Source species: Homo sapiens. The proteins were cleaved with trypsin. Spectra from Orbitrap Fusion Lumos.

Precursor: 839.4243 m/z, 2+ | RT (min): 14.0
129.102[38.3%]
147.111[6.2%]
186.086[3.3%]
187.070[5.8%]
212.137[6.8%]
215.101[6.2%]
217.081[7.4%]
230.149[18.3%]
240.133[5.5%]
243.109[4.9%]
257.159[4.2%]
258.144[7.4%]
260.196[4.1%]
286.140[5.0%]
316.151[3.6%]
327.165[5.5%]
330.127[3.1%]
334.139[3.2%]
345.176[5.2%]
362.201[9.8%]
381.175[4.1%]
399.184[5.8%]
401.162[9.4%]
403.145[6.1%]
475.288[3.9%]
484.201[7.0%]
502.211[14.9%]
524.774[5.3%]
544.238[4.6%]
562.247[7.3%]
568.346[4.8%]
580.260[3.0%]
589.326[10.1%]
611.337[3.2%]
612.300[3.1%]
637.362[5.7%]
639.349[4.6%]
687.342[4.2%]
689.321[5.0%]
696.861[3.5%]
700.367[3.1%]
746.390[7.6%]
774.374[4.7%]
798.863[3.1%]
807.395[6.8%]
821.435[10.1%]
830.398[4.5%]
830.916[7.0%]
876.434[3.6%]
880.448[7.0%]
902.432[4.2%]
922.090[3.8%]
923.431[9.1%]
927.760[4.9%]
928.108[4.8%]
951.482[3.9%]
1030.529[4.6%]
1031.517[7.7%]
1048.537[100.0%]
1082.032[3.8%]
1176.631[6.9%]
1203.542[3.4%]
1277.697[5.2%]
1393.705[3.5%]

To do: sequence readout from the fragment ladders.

In neutral form, the 2+ precursor at m/z 839.4243 has a mass of 1676.834 Da.

From a start of water plus a proton (19.018), the y ions read from the C-terminal end:
y1 147.111: +128.093 = K
y3 362.201: +215.090 = perhaps N + T, or Q + S (order unknown)
y4 475.288: +113.087 = L/I
y5 589.326: +114.038 = N
y7 880.448: +291.122 = perhaps Q + Y (order unknown)
y8 951.482: +71.034 = A
y9 1048.537: +97.055 = P
y10 1176.631: +128.094 = K
y11 1277.697: +101.066 = T
From: last y ion; to: whole peptide (MH+); difference: 400.14 = an unread stretch

From a start of one proton (1.007), the b ions read from the N-terminal end:
b? 187.070: +186.063 = perhaps W, or A + D, or E + G (order unknown)
b? 286.140: +99.070 = V
b? 401.162: +115.022 = D
b? 502.211: +101.049 = T
b? 1203.542: +701.331 = an unread stretch

The steps fix <186.063>VDTKPA<291.122>NL<215.090>K, where a mass stands for residues that they leave open. Mass does not tell L from I, so L stands for either.

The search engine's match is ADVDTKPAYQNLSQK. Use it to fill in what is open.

186.063 = AD (calculated 186.064)
291.122 = YQ (calculated 291.122)
215.090 = SQ (calculated 215.091)
Its calculated mass is 1676.837 Da, and the precursor gives 1676.834.

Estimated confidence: 0.99
Ion assignments: y1-18 (129.102), y1 (147.111), b2 (187.070), int TK-18 (212.137), int DV (215.101), int DT (217.081), int TK (230.149), int QN (243.109), y2-18 (257.159), a3 (258.144), b3 (286.140), int VDT (316.151), int DVD (330.127), y3-17 (345.176), y3 (362.201), b4 (401.162), y4 (475.288), b5-18 (484.201), b5 (502.211), y9^2 (524.774), y5 (589.326), b6-18 (612.300), y11^2 (639.349), int PAYQNL (687.342), y12^2 (696.861), y6-17 (700.367), y13^2 (746.390), precursor-17^2 (830.916), y7 (880.448), y8 (951.482), y9-18 (1030.529), y9-17 (1031.517), y9 (1048.537), y10 (1176.631), b11 (1203.542), y11 (1277.697)